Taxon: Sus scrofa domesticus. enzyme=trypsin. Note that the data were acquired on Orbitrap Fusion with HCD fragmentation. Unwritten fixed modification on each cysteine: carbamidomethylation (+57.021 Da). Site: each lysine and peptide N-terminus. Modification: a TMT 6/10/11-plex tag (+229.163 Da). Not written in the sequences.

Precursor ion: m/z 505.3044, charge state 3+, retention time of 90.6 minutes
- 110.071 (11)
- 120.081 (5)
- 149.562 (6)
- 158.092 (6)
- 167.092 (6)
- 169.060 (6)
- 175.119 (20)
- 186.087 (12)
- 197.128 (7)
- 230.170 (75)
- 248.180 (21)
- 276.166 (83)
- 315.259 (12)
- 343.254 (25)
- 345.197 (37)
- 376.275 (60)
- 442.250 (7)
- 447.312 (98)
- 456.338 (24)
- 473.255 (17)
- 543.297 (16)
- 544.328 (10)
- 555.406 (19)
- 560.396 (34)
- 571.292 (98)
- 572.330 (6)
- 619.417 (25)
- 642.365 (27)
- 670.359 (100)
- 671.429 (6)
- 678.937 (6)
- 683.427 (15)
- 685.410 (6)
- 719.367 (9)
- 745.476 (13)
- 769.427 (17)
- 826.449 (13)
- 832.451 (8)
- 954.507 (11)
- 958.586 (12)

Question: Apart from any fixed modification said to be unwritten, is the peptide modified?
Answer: Nope.

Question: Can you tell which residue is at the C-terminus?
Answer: The residue is lysine (K).

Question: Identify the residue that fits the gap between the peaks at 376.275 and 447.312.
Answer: Observed 71.037, residue mass 71.037, matched to alanine (A).

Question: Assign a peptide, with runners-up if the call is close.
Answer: DPEVVGQLAK
Estimated confidence: 99%

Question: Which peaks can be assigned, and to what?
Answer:
| m/z | ion |
|---|---|
| 158.092 | internal-GQ-CO |
| 186.087 | internal-GQ |
| 230.170 | intact tag |
| 345.197 | b1+ |
| 376.275 | y1+ |
| 442.250 | b2+ |
| 447.312 | y2+ |
| 543.297 | a3+ |
| 560.396 | y3+ |
| 571.292 | b3+ |
| 642.365 | a4+ |
| 670.359 | b4+ |
| 671.429 | y4-NH3+ |
| 745.476 | y5+ |
| 769.427 | b5+ |
| 826.449 | b6+ |
| 954.507 | b7+ |

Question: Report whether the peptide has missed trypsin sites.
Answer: None were missed.